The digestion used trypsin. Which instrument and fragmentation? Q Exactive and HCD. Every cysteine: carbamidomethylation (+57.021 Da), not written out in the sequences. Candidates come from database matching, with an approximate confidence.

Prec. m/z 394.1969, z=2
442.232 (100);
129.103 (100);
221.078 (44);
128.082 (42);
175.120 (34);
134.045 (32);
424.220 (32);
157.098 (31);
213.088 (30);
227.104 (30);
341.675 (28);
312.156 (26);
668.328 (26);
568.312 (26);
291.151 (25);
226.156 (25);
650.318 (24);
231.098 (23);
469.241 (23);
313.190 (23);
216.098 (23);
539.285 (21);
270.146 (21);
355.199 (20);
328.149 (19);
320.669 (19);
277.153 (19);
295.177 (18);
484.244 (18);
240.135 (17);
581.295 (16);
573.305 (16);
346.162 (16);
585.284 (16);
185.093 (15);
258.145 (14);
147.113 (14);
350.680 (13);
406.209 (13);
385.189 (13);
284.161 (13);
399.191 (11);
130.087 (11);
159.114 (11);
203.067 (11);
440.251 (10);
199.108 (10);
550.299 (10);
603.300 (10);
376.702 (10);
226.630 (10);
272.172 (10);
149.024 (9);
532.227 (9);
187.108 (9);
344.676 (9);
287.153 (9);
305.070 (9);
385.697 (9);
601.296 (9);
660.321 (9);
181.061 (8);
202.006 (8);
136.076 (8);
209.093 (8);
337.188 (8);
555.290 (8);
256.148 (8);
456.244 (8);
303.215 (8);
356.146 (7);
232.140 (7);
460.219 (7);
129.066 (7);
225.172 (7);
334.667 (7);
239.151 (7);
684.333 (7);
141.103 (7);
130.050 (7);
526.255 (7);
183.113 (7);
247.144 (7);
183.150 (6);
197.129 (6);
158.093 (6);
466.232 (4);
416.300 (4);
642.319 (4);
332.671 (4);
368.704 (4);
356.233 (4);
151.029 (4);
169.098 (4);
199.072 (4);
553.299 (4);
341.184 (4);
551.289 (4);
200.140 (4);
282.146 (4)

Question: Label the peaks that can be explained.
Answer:
a2: 157.098
b2: 185.093
y2-H2O: 231.098
b5^2: 270.146
b3-H2O: 295.177
b3: 313.190
y3-H2O: 328.149
b6^2: 334.667
int. PKE-H2O: 337.188
y6-H2O^2: 341.675
y3: 346.162
y6^2: 350.680
int. PKE: 355.199
int. EPE: 356.146
p-H2O^2: 385.189
b4-H2O: 424.220
b4: 442.232
int. KEPE: 484.244
b5: 539.285
int. PKEPE: 581.295
y5-H2O: 585.284
y5: 603.300
b6-H2O: 650.318
b6: 668.328

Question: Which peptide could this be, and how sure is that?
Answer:
* SPKEPET - secure

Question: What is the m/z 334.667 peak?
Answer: The ion b6^2 accounts for m/z 334.667: the first 6 residues (SPKEPE), charge 2+.